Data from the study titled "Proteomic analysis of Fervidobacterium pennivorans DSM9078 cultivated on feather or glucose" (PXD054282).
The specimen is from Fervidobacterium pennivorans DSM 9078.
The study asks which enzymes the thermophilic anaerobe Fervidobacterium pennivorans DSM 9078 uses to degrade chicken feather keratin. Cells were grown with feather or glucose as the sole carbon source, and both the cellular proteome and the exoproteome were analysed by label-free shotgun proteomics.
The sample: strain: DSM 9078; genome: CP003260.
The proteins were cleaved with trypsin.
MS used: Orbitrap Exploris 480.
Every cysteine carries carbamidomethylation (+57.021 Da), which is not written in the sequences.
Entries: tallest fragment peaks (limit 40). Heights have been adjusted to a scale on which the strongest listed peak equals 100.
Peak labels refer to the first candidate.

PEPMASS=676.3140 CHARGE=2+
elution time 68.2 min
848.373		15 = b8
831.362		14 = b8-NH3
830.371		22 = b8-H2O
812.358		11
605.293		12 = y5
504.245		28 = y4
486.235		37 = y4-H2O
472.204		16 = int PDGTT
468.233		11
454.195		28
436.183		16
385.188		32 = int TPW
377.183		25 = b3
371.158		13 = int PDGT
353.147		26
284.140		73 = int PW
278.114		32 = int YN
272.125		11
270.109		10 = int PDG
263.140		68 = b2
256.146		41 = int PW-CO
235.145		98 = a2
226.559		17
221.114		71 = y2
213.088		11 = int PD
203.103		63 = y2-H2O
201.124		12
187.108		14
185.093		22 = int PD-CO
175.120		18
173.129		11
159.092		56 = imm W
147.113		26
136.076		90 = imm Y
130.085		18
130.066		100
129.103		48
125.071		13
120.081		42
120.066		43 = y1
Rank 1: VYNPDGTTPWTT - secure
Modifications: none | Elemental formula: C61H86N14O21 | Monoisotopic mass: 1350.6092 Da | Error: +3.1 ppm | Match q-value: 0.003 | Source protein: Uncharacterized protein (Ferpe_1924, H9UEN0) | Position in protein: 117-128 | Taxon: Fervidobacterium pennivorans | Order not shown by the fragments: V1-Y2, P4-T7, P9-W10